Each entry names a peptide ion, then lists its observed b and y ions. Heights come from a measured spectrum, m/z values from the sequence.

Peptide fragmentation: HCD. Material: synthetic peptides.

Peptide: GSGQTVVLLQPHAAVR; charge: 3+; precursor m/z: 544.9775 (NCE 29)
m/z: 145.061 Int.: 132 [b2]; m/z: 175.119 Int.: 78 [y1]; m/z: 202.082 Int.: 22 [b3]; m/z: 274.187 Int.: 18 [y2]
m/z: 277.164 Int.: 31 [y5²⁺]; m/z: 325.690 Int.: 201 [y6²⁺]; m/z: 330.141 Int.: 118 [b4]; m/z: 345.224 Int.: 38 [y3]
m/z: 389.720 Int.: 108 [y7²⁺]; m/z: 416.262 Int.: 71 [y4]; m/z: 431.188 Int.: 92 [b5]; m/z: 446.262 Int.: 271 [y8²⁺]
m/z: 502.804 Int.: 430 [y9²⁺]; m/z: 530.257 Int.: 63 [b6]; m/z: 552.338 Int.: 999 [y10²⁺]; m/z: 601.872 Int.: 347 [y11²⁺]
m/z: 629.325 Int.: 20 [b7]; m/z: 650.373 Int.: 868 [y6]; m/z: 652.396 Int.: 421 [y12²⁺]; m/z: 742.409 Int.: 23 [b8]
m/z: 744.936 Int.: 23 [y14²⁺]; m/z: 778.432 Int.: 253 [y7]; m/z: 891.516 Int.: 171 [y8]; m/z: 1004.600 Int.: 83 [y9]
m/z: 1103.668 Int.: 41 [y10]

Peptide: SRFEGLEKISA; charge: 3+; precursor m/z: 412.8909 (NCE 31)
m/z: 177.087 Int.: 131 [y2]; m/z: 244.140 Int.: 211 [b2]; m/z: 260.629 Int.: 12 [b4²⁺]; m/z: 289.140 Int.: 22 [b5²⁺]
m/z: 290.171 Int.: 40 [y3]; m/z: 330.700 Int.: 15 [y6²⁺]; m/z: 391.209 Int.: 143 [b3]; m/z: 418.266 Int.: 141 [y4]
m/z: 474.251 Int.: 10 [b8²⁺]; m/z: 520.251 Int.: 267 [b4]; m/z: 530.793 Int.: 52 [b9²⁺]; m/z: 547.309 Int.: 326 [y5]
m/z: 574.309 Int.: 32 [b10²⁺]; m/z: 575.317 Int.: 9 [y10²⁺]; m/z: 577.273 Int.: 999 [b5]; m/z: 660.393 Int.: 22 [y6]
m/z: 690.357 Int.: 152 [b6]; m/z: 717.414 Int.: 20 [y7]; m/z: 819.400 Int.: 166 [b7]; m/z: 947.495 Int.: 53 [b8]

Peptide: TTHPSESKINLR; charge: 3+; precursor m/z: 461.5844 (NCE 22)
m/z: 203.103 Int.: 98 [b2]; m/z: 258.169 Int.: 32 [y4²⁺]; m/z: 340.162 Int.: 188 [b3]; m/z: 365.732 Int.: 271 [y6²⁺]
m/z: 402.246 Int.: 84 [y3]; m/z: 434.712 Int.: 21 [b8²⁺]; m/z: 473.769 Int.: 40 [y8²⁺]; m/z: 515.330 Int.: 143 [y4]
m/z: 522.296 Int.: 999 [y9²⁺]; m/z: 590.825 Int.: 425 [y10²⁺]; m/z: 641.349 Int.: 27 [y11²⁺]; m/z: 653.289 Int.: 105 [b6]
m/z: 740.321 Int.: 28 [b7]; m/z: 868.416 Int.: 25 [b8]; m/z: 946.532 Int.: 20 [y8]; m/z: 1043.584 Int.: 24 [y9]

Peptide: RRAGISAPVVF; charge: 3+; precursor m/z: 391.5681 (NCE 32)
m/z: 157.108 Int.: 20 [b2²⁺]; m/z: 166.086 Int.: 536 [y1]; m/z: 265.155 Int.: 65 [y2]; m/z: 321.196 Int.: 96 [b6²⁺]
m/z: 356.714 Int.: 515 [b7²⁺]; m/z: 405.241 Int.: 999 [b8²⁺]; m/z: 454.775 Int.: 574 [b9²⁺]; m/z: 504.309 Int.: 60 [b10²⁺]
m/z: 712.421 Int.: 139 [b7]; m/z: 809.474 Int.: 18 [b8]; m/z: 908.542 Int.: 71 [b9]

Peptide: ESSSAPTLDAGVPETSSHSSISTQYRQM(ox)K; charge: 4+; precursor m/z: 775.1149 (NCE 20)
m/z: 217.082 Int.: 35 [b2]; m/z: 391.146 Int.: 14 [b4]; m/z: 462.183 Int.: 136 [b5]; m/z: 586.281 Int.: 18 [y15³⁺]
m/z: 661.646 Int.: 287 [y17³⁺]; m/z: 713.676 Int.: 84 [y19³⁺]; m/z: 737.355 Int.: 48 [y20³⁺]; m/z: 775.697 Int.: 955 [y21³⁺]
m/z: 813.392 Int.: 42 [y22³⁺]; m/z: 828.394 Int.: 16 [y14²⁺]; m/z: 847.075 Int.: 29 [y23³⁺]; m/z: 878.918 Int.: 29 [y15²⁺]
m/z: 879.426 Int.: 999 [y24³⁺]; m/z: 888.395 Int.: 13 [b9]; m/z: 903.105 Int.: 76 [y25³⁺]; m/z: 932.115 Int.: 37 [y26³⁺]
m/z: 943.439 Int.: 14 [y16²⁺]; m/z: 959.432 Int.: 19 [b10]; m/z: 961.126 Int.: 30 [y27³⁺]; m/z: 991.965 Int.: 470 [y17²⁺]
m/z: 1016.453 Int.: 78 [b11]; m/z: 1041.500 Int.: 31 [y18²⁺]; m/z: 1070.010 Int.: 50 [y19²⁺]; m/z: 1105.529 Int.: 34 [y20²⁺]
m/z: 1115.521 Int.: 40 [b12]; m/z: 1163.042 Int.: 45 [y21²⁺]

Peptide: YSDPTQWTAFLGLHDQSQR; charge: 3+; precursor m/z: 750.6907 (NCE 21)
m/z: 175.119 Int.: 28 [y1]; m/z: 251.103 Int.: 315 [b2]; m/z: 366.130 Int.: 364 [b3]; m/z: 385.681 Int.: 31 [y6²⁺]
m/z: 390.210 Int.: 10 [y3]; m/z: 463.182 Int.: 25 [b4]; m/z: 470.733 Int.: 54 [y8²⁺]; m/z: 518.268 Int.: 34 [y4]
m/z: 527.275 Int.: 32 [y9²⁺]; m/z: 564.230 Int.: 32 [b5]; m/z: 600.810 Int.: 55 [y10²⁺]; m/z: 633.295 Int.: 36 [y5]
m/z: 636.328 Int.: 90 [y11²⁺]; m/z: 686.852 Int.: 240 [y12²⁺]; m/z: 692.289 Int.: 101 [b6]; m/z: 770.354 Int.: 42 [y6]
m/z: 779.892 Int.: 451 [y13²⁺]; m/z: 809.388 Int.: 8 [b14²⁺]; m/z: 843.921 Int.: 161 [y14²⁺]; m/z: 866.902 Int.: 11 [b15²⁺]
m/z: 878.368 Int.: 44 [b7]; m/z: 894.445 Int.: 112 [y15²⁺]; m/z: 940.460 Int.: 45 [y8]; m/z: 942.971 Int.: 999 [y16²⁺]
m/z: 979.416 Int.: 14 [b8]; m/z: 1000.485 Int.: 557 [y17²⁺]; m/z: 1044.001 Int.: 266 [y18²⁺]; m/z: 1053.544 Int.: 19 [y9]
m/z: 1197.521 Int.: 11 [b10]

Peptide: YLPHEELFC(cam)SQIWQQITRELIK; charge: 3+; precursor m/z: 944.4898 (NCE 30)
m/z: 147.113 Int.: 777 [y1]; m/z: 260.197 Int.: 426 [y2]; m/z: 277.155 Int.: 392 [b2]; m/z: 511.266 Int.: 251 [b4]
m/z: 769.352 Int.: 195 [b6]; m/z: 872.556 Int.: 290 [y7]; m/z: 901.983 Int.: 268 [y14²⁺]; m/z: 975.517 Int.: 493 [y15²⁺]
m/z: 1000.615 Int.: 249 [y8]; m/z: 1032.059 Int.: 325 [y16²⁺]; m/z: 1096.580 Int.: 442 [y17²⁺]; m/z: 1128.674 Int.: 417 [y9]
m/z: 1161.102 Int.: 999 [y18²⁺]; m/z: 1229.631 Int.: 350 [y19²⁺]; m/z: 1278.157 Int.: 369 [y20²⁺]; m/z: 1314.753 Int.: 815 [y10]

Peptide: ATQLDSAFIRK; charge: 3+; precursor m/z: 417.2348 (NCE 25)
m/z: 147.113 Int.: 37 [y1]; m/z: 173.092 Int.: 366 [b2]; m/z: 208.653 Int.: 13 [y3²⁺]; m/z: 282.187 Int.: 93 [y4²⁺]
m/z: 301.151 Int.: 30 [b3]; m/z: 303.214 Int.: 81 [y2]; m/z: 317.705 Int.: 43 [y5²⁺]; m/z: 361.221 Int.: 337 [y6²⁺]
m/z: 414.235 Int.: 12 [b4]; m/z: 416.298 Int.: 186 [y3]; m/z: 418.735 Int.: 352 [y7²⁺]; m/z: 475.277 Int.: 932 [y8²⁺]
m/z: 529.262 Int.: 6 [b5]; m/z: 539.306 Int.: 999 [y9²⁺]; m/z: 552.296 Int.: 6 [b10²⁺]; m/z: 563.366 Int.: 319 [y4]
m/z: 589.830 Int.: 509 [y10²⁺]; m/z: 616.294 Int.: 17 [b6]; m/z: 634.404 Int.: 134 [y5]; m/z: 721.436 Int.: 227 [y6]
m/z: 836.462 Int.: 351 [y7]; m/z: 949.547 Int.: 143 [y8]

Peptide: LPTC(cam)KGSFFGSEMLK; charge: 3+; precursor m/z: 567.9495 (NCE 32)
m/z: 147.113 Int.: 403 [y1]; m/z: 211.144 Int.: 166 [b2]; m/z: 260.197 Int.: 196 [y2]; m/z: 304.160 Int.: 106 [y5²⁺]
m/z: 391.237 Int.: 171 [y3]; m/z: 406.205 Int.: 51 [y7²⁺]; m/z: 607.312 Int.: 175 [y5]; m/z: 615.813 Int.: 208 [y11²⁺]
m/z: 664.333 Int.: 999 [y6]; m/z: 695.828 Int.: 346 [y12²⁺]; m/z: 746.352 Int.: 683 [y13²⁺]; m/z: 778.368 Int.: 63 [b14²⁺]
m/z: 794.879 Int.: 775 [y14²⁺]; m/z: 811.402 Int.: 527 [y7]; m/z: 891.439 Int.: 49 [b8]; m/z: 958.470 Int.: 52 [y8]
m/z: 1102.524 Int.: 467 [y10]; m/z: 1230.619 Int.: 141 [y11]